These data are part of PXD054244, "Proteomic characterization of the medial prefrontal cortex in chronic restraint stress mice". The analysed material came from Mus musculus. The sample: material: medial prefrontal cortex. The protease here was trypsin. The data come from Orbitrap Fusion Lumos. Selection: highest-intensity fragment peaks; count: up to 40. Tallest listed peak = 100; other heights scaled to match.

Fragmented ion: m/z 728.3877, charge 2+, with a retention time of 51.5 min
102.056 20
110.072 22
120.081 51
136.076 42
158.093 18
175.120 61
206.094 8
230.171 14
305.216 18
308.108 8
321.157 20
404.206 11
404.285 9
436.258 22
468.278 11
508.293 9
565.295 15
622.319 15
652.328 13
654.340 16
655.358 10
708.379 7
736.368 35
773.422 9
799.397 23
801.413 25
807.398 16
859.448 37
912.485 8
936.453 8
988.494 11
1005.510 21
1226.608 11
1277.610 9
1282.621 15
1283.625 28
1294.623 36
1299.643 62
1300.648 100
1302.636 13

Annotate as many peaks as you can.
  175.120 y1+
  508.293 y4+
  655.358 y5+
  859.448 y7+
  988.494 y8+
  468.278 b1+
  654.340 b3+
  801.413 b4+
  1005.510 b6+
  158.093 y1-NH3+
  321.157 y2-NH3+
  773.422 a4+
  102.056 Imm-E
  120.081 Imm-F
  136.076 Imm-Y
  305.216 tag ion

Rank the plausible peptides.
#1 [TMTpro]-YEGFFGLYR	99%

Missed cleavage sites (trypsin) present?
None.

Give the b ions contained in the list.
b1, b3, b4 and b6.